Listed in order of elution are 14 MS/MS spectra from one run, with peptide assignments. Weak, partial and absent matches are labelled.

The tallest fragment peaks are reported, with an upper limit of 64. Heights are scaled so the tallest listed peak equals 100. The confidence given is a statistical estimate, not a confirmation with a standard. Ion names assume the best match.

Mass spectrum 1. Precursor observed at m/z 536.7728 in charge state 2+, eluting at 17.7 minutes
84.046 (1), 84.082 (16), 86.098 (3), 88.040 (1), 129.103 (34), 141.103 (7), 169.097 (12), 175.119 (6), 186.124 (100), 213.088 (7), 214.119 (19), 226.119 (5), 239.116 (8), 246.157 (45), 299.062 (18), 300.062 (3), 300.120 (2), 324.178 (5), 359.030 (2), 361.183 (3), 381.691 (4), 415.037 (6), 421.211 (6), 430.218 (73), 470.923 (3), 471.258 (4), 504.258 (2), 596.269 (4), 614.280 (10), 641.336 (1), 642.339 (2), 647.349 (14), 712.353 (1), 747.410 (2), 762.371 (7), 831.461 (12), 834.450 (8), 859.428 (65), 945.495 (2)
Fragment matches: y(1) +R at 175.119 | y(2) +A at 246.157 | y(3) +D at 361.183 | y(6) +SAK at 647.349 | y(6)(2+) at 324.178 | y(7) +D at 762.371 | y(7)(2+) at 381.691 | y(8) +P at 859.428 | y(8)(2+) at 430.218 | b(2) +NV at 214.119 | y(8)-18(2+) at 421.211 | a(2) at 186.124 | internal PD at 213.088 | internal PDS at 300.120 | internal PDSAKD at 614.280 | imm. K-17 at 84.082 | imm. D at 88.040
Ranked matches:
  NVPDSAKDAR (99%)

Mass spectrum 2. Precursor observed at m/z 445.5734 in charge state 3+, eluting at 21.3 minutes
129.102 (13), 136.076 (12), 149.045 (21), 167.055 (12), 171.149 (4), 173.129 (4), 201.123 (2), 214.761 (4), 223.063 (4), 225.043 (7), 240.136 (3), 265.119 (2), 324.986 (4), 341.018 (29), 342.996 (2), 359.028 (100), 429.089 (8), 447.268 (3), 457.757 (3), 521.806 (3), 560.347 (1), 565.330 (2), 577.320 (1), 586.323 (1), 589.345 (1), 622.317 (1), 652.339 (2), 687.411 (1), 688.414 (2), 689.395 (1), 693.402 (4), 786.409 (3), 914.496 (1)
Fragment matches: y(4) at 447.268 | y(5) +L at 560.347 | y(6) +E at 689.395 | y(8) +PQ at 914.496 | y(8)(2+) at 457.757 | y(9)(2+) +K at 521.806 | y(10)(2+) +E at 586.323 | y(1)-18 at 129.102 | y(10)-18(2+) at 577.320 | a(2) at 265.119 | imm. Y at 136.076
Ranked matches:
  YEKPQELSGRK (90%)

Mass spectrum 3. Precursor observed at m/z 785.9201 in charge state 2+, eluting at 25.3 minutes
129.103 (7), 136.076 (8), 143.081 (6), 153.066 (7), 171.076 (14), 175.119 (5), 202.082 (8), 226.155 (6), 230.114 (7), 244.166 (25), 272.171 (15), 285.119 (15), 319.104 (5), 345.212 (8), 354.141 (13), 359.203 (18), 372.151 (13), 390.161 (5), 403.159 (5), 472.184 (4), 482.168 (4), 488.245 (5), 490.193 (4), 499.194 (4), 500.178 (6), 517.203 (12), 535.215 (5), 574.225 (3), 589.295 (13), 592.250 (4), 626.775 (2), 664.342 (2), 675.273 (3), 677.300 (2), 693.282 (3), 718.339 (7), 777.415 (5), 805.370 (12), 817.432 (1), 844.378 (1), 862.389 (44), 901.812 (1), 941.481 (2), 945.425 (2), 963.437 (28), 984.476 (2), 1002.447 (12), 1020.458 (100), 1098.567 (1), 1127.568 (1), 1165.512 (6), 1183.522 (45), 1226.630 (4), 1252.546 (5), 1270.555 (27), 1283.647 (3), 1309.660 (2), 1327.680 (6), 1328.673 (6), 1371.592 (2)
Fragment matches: y(2) +PK at 244.166 | y(3) +T at 345.212 | b(2) +TQ at 230.114 | b(8) at 941.481 | b(9) +W at 1127.568 | b(10) +V at 1226.630 | b(11) +T at 1327.680 | b(11)(2+) at 664.342 | y(1)-18 at 129.103 | y(2)-18 at 226.155 | b(11)-18 at 1309.660 | precursor-17(2+) at 777.415 | b(11)+i at 1328.673
Ranked matches:
  TQNPSRKEWVTPK (90%)

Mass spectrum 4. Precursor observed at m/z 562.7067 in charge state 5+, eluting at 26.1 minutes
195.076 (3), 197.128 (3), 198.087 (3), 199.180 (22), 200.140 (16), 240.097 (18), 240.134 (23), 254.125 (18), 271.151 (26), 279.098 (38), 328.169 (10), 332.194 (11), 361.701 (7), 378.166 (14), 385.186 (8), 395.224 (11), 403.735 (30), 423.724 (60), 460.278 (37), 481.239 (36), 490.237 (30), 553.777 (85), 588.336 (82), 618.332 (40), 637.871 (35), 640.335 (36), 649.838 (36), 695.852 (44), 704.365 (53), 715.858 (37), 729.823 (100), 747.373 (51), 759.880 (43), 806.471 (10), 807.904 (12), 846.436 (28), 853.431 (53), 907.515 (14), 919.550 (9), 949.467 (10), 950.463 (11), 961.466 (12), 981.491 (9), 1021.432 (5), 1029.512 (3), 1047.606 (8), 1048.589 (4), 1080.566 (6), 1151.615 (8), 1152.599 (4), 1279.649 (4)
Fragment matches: y(3) +NAK at 332.194 | y(8) at 981.491 | y(9) +V at 1080.566 | y(11)(2+) +QA at 640.335 | y(12)(2+) +Q at 704.365 | b(7) at 806.471 | b(7)(2+) at 403.735 | b(8) +I at 919.550 | b(8)(2+) at 460.278 | b(9) +Q at 1047.606 | b(10)(2+) +Q at 588.336 | b(11)(2+) +V at 637.871 | y(2)-18 at 200.140 | y(12)-17(2+) at 695.852 | y(13)-17(2+) at 759.880 | b(7)-17(2+) at 395.224 | internal QQQ at 385.186
Ranked matches:
  KRPAPQQIQQVQQQAVQNRNHNAK (99%)

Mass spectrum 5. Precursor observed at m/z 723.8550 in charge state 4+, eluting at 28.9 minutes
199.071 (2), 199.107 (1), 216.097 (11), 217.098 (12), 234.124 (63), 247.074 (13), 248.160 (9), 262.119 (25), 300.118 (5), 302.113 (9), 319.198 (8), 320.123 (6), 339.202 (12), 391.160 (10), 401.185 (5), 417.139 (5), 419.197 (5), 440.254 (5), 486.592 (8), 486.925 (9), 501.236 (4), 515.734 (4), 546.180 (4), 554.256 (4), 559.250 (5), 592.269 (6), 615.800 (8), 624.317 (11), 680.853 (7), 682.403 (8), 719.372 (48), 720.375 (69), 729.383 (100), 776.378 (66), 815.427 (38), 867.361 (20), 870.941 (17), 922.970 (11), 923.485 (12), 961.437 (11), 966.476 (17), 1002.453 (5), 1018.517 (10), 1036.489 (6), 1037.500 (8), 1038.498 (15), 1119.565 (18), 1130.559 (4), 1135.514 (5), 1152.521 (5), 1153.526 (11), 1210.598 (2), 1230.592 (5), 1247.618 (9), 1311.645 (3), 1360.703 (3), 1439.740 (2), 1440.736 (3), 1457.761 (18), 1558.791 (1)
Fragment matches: y(2) +TK at 248.160 | y(3) +A at 319.198 | y(8) at 776.378 | y(10) +NK at 1018.517 | y(11) +T at 1119.565 | y(12) +Q at 1247.618 | y(12)(2+) at 624.317 | y(13) +L at 1360.703 | y(13)(2+) at 680.853 | y(14) +P at 1457.761 | y(14)(2+) at 729.383 | y(14)(3+) at 486.592 | y(16)(2+) +AT at 815.427 | y(18)(2+) +SQ at 922.970 | y(22)(2+) at 1130.559 | b(2) +NF at 262.119 | b(3) +E at 391.160 | b(8) at 961.437 | b(10) +SS at 1135.514 | y(12)-17 at 1230.592 | y(12)-17(2+) at 615.800 | y(14)-18 at 1439.740 | y(14)-17 at 1440.736 | y(14)-18(2+) at 720.375 | y(17)-17(2+) at 870.941 | b(9)-18(2+) at 515.734 | b(10)-18(2+) at 559.250 | a(2) at 234.124 | internal TP at 199.107 | internal QS at 216.097 | internal PLQ at 339.202 | internal TPLQ at 440.254 | y(14)(3+)+i at 486.925
Ranked matches:
  NFENKEAQSSQATPLQTNKPGSSEATK (99%)

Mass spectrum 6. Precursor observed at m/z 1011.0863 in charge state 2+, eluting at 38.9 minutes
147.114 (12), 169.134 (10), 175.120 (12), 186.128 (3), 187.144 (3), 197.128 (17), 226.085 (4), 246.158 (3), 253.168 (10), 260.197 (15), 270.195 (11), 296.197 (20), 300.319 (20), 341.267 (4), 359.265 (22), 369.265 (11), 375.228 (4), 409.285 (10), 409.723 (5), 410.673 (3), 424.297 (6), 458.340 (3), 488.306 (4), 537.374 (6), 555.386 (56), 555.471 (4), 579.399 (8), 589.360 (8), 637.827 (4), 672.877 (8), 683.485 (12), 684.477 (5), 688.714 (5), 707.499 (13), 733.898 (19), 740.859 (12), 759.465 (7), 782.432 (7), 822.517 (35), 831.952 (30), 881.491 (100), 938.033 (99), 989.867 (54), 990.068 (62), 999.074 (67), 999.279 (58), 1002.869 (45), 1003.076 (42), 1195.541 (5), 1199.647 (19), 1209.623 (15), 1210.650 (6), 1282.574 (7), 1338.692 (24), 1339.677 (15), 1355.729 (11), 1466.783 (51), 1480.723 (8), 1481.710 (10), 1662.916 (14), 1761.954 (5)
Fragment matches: y(1) +K at 147.114 | y(2) +I at 260.197 | y(3) +V at 359.265 | y(4) +V at 458.340 | y(5) +P at 555.386 | y(6) +K at 683.485 | y(10) at 1199.647 | b(2) +IR at 270.195 | b(3) +V at 369.265 | b(5) +PI at 579.399 | b(6) +K at 707.499 | b(7) +D at 822.517 | b(11) at 1338.692 | b(12) +K at 1466.783 | b(12)(2+) at 733.898 | b(13)(2+) +P at 782.432 | b(14) +V at 1662.916 | b(14)(2+) at 831.952 | b(15) +V at 1761.954 | b(15)(2+) at 881.491 | b(16)(2+) +I at 938.033 | b(2)-17 at 253.168 | a(3) at 341.267 | internal VP-28 at 169.134 | internal VP at 197.128 | internal PVV at 296.197 | internal PVVI at 409.285
Ranked matches:
  IRVPIKDEEEEKPVVIK (99%)

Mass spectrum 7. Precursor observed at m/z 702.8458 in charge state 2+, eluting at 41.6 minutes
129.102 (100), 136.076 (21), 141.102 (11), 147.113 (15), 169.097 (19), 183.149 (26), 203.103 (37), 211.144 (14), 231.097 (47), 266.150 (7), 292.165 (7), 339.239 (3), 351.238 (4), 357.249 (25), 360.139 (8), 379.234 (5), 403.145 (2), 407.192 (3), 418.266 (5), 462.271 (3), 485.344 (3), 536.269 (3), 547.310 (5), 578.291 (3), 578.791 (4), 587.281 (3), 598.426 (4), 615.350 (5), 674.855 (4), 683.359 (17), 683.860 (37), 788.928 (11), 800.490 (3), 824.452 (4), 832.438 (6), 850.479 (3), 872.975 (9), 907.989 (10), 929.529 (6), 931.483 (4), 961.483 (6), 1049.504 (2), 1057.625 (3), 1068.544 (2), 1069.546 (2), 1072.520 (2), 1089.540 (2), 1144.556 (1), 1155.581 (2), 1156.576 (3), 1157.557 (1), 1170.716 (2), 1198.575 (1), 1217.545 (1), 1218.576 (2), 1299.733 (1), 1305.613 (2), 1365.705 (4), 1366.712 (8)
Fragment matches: y(1) +K at 147.113 | y(4) +GLT at 418.266 | y(5) +E at 547.310 | y(8) +DAV at 832.438 | y(9) +E at 961.483 | y(10) +Q at 1089.540 | y(11) +E at 1218.576 | y(12) +S at 1305.613 | y(1)-18 at 129.102 | y(10)-17 at 1072.520 | y(10)-18(2+) at 536.269 | b(2)-18 at 169.097
Ranked matches:
  VSEQEDAVEGLTK (90%)
Likely interfering peptide: TEEPAPIPISHSAASPQGSVK (3+, m/z 701.70): b(2) at 231.097 | b(3) at 360.139 | y(6) at 615.350 | y(10) at 931.483 | y(11) at 1068.544 | y(12) at 1155.581 | y(14) at 1365.705

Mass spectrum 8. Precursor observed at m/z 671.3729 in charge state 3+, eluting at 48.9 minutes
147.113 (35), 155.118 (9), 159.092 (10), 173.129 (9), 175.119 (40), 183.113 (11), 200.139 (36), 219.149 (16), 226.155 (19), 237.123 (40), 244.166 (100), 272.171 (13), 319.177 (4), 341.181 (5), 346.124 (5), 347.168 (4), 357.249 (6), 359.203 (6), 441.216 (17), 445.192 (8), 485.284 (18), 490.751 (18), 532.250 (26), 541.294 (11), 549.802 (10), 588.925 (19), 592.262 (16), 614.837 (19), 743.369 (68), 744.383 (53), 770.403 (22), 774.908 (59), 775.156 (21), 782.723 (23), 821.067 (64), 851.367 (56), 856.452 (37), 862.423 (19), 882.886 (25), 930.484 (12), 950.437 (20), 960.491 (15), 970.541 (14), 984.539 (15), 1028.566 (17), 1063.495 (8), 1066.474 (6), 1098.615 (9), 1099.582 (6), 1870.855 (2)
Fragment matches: y(1) +K at 147.113 | y(2) +P at 244.166 | y(3) +I at 357.249 | y(9) at 1028.566 | b(7) at 743.369 | b(8) +L at 856.452 | b(9) +K at 984.539 | b(10)(2+) +N at 549.802 | y(2)-18 at 226.155 | internal DTE at 346.124 | internal DTEV at 445.192
Ranked matches:
  RPTVSSDLKNIDTEVIPK (90%)

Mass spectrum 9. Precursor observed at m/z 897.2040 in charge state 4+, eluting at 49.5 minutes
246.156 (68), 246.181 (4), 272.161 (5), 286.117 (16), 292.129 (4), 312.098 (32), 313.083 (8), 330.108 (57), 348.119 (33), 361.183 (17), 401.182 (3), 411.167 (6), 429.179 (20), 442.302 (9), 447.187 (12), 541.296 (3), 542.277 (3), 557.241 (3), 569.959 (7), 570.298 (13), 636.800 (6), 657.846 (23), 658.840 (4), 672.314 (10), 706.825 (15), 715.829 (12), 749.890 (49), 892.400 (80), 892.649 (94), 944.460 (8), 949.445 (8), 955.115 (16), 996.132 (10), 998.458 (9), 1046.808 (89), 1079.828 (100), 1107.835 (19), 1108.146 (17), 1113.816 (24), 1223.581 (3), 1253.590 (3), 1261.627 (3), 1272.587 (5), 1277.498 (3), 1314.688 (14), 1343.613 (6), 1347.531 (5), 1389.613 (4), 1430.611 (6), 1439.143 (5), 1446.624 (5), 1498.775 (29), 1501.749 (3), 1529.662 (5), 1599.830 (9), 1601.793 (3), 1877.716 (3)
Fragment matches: y(2) +VK at 246.181 | y(4) +PV at 442.302 | y(13) at 1314.688 | y(13)(2+) at 657.846 | y(15) +PS at 1498.775 | y(15)(2+) at 749.890 | y(16) +T at 1599.830 | b(2) +YQ at 292.129 | b(4) +HL at 542.277 | b(10)(3+) at 401.182 | b(11) +A at 1272.587 | b(11)(2+) at 636.800 | b(12) +A at 1343.613 | b(12)(2+) at 672.314 | b(13)(2+) +S at 715.829 | b(18)(2+) at 944.460 | b(8)-17 at 998.458 | b(13)-18(2+) at 706.825 | internal SLA at 272.161
Ranked matches:
  YQHLDKTEEGAASVSSLAVTPSPATDSSDKAPVVK (90%)

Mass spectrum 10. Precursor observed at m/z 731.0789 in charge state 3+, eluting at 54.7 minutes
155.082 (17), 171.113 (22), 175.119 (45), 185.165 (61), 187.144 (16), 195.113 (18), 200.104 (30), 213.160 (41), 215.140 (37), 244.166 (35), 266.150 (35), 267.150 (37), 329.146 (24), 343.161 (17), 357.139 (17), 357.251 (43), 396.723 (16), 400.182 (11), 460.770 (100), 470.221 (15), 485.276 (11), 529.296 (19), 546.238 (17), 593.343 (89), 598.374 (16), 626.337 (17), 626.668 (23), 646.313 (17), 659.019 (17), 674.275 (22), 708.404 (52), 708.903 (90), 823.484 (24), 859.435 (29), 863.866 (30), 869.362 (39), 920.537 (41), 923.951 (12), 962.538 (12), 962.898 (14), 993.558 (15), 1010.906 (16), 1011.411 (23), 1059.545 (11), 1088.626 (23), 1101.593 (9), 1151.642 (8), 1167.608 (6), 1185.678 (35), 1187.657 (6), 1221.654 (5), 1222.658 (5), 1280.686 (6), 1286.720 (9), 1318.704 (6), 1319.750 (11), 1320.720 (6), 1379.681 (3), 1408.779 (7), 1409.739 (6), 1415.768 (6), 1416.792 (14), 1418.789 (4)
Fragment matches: y(5) at 598.374 | y(7) +PQ at 823.484 | y(8) +P at 920.537 | y(8)(2+) at 460.770 | y(10) +PA at 1088.626 | y(11) +P at 1185.678 | y(11)(2+) at 593.343 | y(12) +T at 1286.720 | y(19)(2+) at 962.538 | b(2) +IG at 171.113 | internal PPA at 266.150
Ranked matches:
  IGPPAVEAAVTPPAPPQPTPRK (90%)

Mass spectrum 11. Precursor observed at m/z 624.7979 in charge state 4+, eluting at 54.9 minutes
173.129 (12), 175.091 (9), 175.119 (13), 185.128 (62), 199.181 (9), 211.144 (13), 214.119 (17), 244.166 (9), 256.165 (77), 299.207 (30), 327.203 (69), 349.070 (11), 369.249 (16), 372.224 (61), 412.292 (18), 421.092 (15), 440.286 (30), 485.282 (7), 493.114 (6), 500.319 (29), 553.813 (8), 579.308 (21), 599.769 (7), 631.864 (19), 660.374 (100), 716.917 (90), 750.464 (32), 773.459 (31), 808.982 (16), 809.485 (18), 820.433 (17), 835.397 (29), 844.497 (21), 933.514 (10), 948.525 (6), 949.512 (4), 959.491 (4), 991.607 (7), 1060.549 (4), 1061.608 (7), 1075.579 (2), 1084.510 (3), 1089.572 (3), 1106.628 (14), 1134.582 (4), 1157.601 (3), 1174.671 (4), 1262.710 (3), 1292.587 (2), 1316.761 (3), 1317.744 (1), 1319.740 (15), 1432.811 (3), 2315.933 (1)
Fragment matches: y(1) +R at 175.119 | y(8) at 959.491 | y(9) +T at 1060.549 | y(10) +P at 1157.601 | y(10)(2+) at 579.308 | b(2) +LP at 211.144
Ranked matches:
  LPPNTNDEVDEDPTGNKALWDR (60%)
Likely interfering peptide: LAAAILGGVDQIHIKPGAK (3+, m/z 624.71): b(2) at 185.128 | b(3) at 256.165 | b(4) at 327.203 | y(4) at 372.224 | b(5) at 440.286 | y(5) at 500.319 | y(7) at 750.464 | y(9) at 991.607 | y(10) at 1106.628 | y(13) at 1319.740

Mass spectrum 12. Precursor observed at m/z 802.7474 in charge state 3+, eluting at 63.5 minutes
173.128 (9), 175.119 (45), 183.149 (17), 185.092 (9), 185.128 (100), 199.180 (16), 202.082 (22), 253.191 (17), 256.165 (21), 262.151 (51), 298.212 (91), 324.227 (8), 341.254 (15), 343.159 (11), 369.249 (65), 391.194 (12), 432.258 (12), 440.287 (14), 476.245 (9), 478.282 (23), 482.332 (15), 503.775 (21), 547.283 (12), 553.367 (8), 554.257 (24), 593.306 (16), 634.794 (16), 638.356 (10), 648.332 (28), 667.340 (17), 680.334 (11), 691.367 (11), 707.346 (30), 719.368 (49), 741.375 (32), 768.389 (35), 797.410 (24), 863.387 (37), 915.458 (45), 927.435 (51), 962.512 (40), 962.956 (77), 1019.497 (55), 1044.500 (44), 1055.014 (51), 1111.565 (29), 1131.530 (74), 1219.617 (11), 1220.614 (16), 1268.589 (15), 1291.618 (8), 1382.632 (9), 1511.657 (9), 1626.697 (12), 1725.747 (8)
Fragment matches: y(1) +R at 175.119 | y(2) +S at 262.151 | y(3) +E at 391.194 | y(4) +Y at 554.257 | y(5) +L at 667.340 | y(6) +T at 768.389 | y(7) +F at 915.458 | y(8) +E at 1044.500 | y(9) +S at 1131.530 | y(10) +H at 1268.589 | y(10)(2+) at 634.794 | y(11) +N at 1382.632 | y(13) +DE at 1626.697 | y(14)(2+) +V at 863.387 | y(15)(2+) +K at 927.435 | y(16)(2+) +A at 962.956 | y(17)(2+) +L at 1019.497 | y(18)(2+) +A at 1055.014 | y(19)(2+) +L at 1111.565 | y(19)(3+) at 741.375 | b(2) +AL at 185.128 | b(3) +L at 298.212 | b(4) +A at 369.249 | b(5) +L at 482.332 | b(6) +A at 553.367 | b(12)(2+) at 638.356 | a(4) at 341.254 | internal ALA at 256.165
Ranked matches:
  ALLALAKVDENHSEFTLYESR (99%)

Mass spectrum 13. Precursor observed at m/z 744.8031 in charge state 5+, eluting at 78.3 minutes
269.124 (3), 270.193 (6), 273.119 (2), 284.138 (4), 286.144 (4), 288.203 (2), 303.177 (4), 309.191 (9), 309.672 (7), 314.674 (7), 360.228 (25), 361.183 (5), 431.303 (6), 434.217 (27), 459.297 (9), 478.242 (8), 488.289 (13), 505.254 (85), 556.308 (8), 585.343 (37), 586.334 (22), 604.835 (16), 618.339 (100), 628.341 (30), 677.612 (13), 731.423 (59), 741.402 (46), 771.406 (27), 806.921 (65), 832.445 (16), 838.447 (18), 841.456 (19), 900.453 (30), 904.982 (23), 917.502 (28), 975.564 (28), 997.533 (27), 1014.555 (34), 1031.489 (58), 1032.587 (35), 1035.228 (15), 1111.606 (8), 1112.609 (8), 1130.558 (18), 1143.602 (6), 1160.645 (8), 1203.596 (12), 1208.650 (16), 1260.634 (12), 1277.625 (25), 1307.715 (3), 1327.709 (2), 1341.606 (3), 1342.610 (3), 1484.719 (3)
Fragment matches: y(2) +QR at 303.177 | y(3) +M at 434.217 | y(4) +A at 505.254 | y(5) +I at 618.339 | y(5)(2+) at 309.672 | y(6) +L at 731.423 | y(7) +W at 917.502 | y(8) +P at 1014.555 | y(9) +P at 1111.606 | y(9)(2+) at 556.308 | y(10) +P at 1208.650 | y(10)(2+) at 604.835 | b(9)(2+) at 478.242 | b(14)(2+) at 741.402 | b(15)(2+) +M at 806.921 | b(17)(2+) +PV at 904.982 | y(8)-17 at 997.533 | internal GPN at 269.124 | internal PW at 284.138 | y(9)+i at 1112.609
Ranked matches:
  KPGDLSDELRISLGMPVGPNAHKVPPPWLIAMQR (90%)
Likely interfering peptide: RLPPFETFSQGPTLQFTLR (3+, m/z 745.74): b(2) at 270.193 | y(2) at 288.203 | b(7) at 841.456 | y(8) at 975.564 | y(9) at 1032.587 | y(10) at 1160.645 | b(11) at 1260.634

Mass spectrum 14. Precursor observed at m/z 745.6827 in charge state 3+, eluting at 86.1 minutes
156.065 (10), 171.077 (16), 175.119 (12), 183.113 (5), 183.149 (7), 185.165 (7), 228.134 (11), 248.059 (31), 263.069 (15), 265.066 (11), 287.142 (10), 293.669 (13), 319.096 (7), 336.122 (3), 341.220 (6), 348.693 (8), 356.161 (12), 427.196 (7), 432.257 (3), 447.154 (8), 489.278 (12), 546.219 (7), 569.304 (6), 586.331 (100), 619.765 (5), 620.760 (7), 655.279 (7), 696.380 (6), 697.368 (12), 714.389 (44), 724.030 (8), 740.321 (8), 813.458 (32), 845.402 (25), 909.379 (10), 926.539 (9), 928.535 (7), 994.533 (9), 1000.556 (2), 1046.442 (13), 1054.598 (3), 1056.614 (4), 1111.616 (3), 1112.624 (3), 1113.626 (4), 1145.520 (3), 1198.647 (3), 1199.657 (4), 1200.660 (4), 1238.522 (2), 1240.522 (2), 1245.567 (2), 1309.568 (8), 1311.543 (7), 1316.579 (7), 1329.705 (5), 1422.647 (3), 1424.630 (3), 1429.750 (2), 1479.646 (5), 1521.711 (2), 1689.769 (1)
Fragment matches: y(1) +R at 175.119 | y(7) at 909.379 | y(8) +H at 1046.442 | y(9) +V at 1145.520 | y(11) +GN at 1316.579 | y(12) +Y at 1479.646 | y(12)(2+) at 740.321 | y(14) +PL at 1689.769 | y(14)(2+) at 845.402 | b(2) +[Acetyl]-ML at 287.142 | b(3)-18 at 356.161 | b(4)-18 at 427.196
Ranked matches:
  [Acetyl]-MLSATPLYGNVHSWMNSER (90%)

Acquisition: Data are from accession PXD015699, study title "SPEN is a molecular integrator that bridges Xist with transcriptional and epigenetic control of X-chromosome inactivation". The sample analysed here came from Mus musculus. Experimental condition: material: nuclear extract; extract: GFP-trap immunoprecipitate. Proteins were cut into peptides with trypsin. Fragmentation was carried out by HCD, with Q Exactive HF-X as the instrument.